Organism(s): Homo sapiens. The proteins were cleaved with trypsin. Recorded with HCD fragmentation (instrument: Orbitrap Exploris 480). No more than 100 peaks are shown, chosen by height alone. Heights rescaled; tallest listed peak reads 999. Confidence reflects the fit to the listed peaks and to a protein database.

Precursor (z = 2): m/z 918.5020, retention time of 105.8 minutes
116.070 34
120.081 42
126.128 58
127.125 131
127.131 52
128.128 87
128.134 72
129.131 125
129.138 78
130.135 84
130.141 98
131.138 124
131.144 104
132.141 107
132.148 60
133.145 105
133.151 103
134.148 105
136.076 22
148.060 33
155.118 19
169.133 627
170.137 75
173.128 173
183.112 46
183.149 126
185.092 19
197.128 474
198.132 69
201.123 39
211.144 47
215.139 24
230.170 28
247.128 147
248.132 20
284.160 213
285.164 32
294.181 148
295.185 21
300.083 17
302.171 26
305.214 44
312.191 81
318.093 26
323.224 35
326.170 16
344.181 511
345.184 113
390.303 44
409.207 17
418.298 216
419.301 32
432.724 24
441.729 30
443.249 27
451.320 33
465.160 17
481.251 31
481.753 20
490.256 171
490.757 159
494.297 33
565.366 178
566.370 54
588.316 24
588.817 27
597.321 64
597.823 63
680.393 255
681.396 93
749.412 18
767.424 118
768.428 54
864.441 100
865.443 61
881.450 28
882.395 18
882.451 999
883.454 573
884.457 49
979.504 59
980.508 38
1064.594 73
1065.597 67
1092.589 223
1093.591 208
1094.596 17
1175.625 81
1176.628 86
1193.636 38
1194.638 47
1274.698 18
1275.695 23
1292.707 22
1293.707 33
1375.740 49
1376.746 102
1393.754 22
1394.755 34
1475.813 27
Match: [+304.2071]-LFDSDPITVTVPVE
Match confidence: almost certain, 99%
Mods: a TMTpro tag on the N-terminus
Chemical formula: C78[13C]7H135N15[15N]2O27
Theoretical neutral mass: 1834.9889 Da
Precursor mass error: +0.3 ppm
Matched intensity: 89%
Backbone bonds with an ion: 13 of 13
Taxon: Homo sapiens
Measured neutral mass: 1834.989 Da
Specificity: one end was not made by the enzyme
Peak assignments:
- y(1), 148.060
- y(2), 247.128
- y(3), 344.181
- y(4), 443.249
- b(1), 418.298
- b(2), 565.366
- b(3), 680.393
- b(4), 767.424
- b(5), 882.451
- b(6), 979.504
- b(7), 1092.589
- b(8), 1193.636
- b(9), 1292.707
- b(10), 1393.754
- y(3)-H2O, 326.170
- b(4)-H2O, 749.412
- b(5)-H2O, 864.441
- b(8)-H2O, 1175.625
- b(9)-H2O, 1274.698
- b(10)-H2O, 1375.740
- a(1), 390.303
- a(7), 1064.594
- int VP-CO, 169.133
- int TV-CO, 173.128
- int TV-H2O, 183.112
- int PI-CO, 183.149
- int VP, 197.128
- int TV, 201.123
- int PI, 211.144
- int IT, 215.139
- int TVT-H2O, 284.160
- int PIT-H2O, 294.181
- int DSD-H2O, 300.083
- int TVT, 302.171
- int PIT, 312.191
- int DSD, 318.093
- int FDSD, 465.160
- F immonium, 120.081
- tag ion, 305.214
- reporter, 126.128
- reporter, 127.125
- reporter, 127.131
- reporter, 128.128
- reporter, 128.134
- reporter, 129.131
- reporter, 129.138
- reporter, 130.135
- reporter, 130.141
- reporter, 131.138
- reporter, 131.144
- reporter, 132.141
- reporter, 132.148
- reporter, 133.145
- reporter, 133.151
- reporter, 134.148
- int VP-CO 13C, 170.137
- int VP 13C, 198.132
- y(2) 13C, 248.132
- int TVT-H2O 13C, 285.164
- int PIT-H2O 13C, 295.185
- y(3) 13C, 345.184
- b(1) 13C, 419.301
- b(2) 13C, 566.370
- b(3) 13C, 681.396
- b(4) 13C, 768.428
- b(5)-H2O 13C, 865.443
- b(5) 13C, 883.454
- b(5) 13C2, 884.457
- b(6) 13C, 980.508
- a(7) 13C, 1065.597
- b(7) 13C, 1093.591
- b(7) 13C2, 1094.596
- b(8)-H2O 13C, 1176.628
- b(8) 13C, 1194.638
- b(9)-H2O 13C, 1275.695
- b(9) 13C, 1293.707
- b(10) 13C, 1394.755